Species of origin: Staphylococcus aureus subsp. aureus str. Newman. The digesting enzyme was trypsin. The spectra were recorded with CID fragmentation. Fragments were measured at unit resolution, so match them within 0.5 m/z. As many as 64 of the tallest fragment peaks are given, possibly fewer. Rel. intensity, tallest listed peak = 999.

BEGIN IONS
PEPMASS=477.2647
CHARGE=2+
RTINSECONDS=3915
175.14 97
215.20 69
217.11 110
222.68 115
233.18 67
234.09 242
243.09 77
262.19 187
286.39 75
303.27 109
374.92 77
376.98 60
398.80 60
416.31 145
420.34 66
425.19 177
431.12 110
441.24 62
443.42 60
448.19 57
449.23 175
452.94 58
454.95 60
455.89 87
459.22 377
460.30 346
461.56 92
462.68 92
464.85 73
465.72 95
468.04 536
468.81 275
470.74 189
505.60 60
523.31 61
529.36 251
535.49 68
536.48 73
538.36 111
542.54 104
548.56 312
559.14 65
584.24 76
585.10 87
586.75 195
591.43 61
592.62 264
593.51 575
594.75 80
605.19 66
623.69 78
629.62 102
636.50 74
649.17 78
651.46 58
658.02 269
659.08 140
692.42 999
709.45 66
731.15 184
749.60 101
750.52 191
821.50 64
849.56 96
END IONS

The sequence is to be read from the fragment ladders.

Taking the precursor at m/z 477.2647 with its charge of 2+, we get a neutral mass of 952.515 Da.

y ions, from the C-terminus, starting at water plus a proton (19.018):
y1 175.14: +156.12 = R
y2 303.27: +128.13 = K/Q
y3 416.31: +113.04 = L/I
y4 529.36: +113.05 = L/I
y5 692.42: +163.06 = Y
Subtract the last y ion from the whole peptide (MH+): 261.10 = a gap, perhaps C(+57.02) + T, or F + N, or M(+15.99) + N

Reading from the N-terminal end, the b series starts at a proton (1.007):
b2 262.19: +261.18 = a gap, perhaps C(+57.02) + T, or F + N, or M(+15.99) + N
b3 425.19: +163.00 = Y
b4 538.36: +113.17 = L/I
b5 651.46: +113.10 = L/I
From the last b ion up to MH+ less water: 284.05 = a gap, perhaps F + H, or H + M(+15.99), or K/Q + R

Putting the steps together: [261.18 Da]YLL(K/Q)R. This is not a full sequence. L = Leu or Ile.

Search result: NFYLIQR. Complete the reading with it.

261.18: NF, 261.111 by calculation
The peptide's calculated mass is 952.513 Da.

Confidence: 0.99
Peak annotations:
y5 692.42
precursor-H2O²⁺ 468.04
y4 529.36
a2 234.09
b2 262.19
b3 425.19
y3 416.31
b4 538.36
y2 303.27
y1 175.14
y6²⁺ 420.34
y6-H2O 821.50
b5 651.46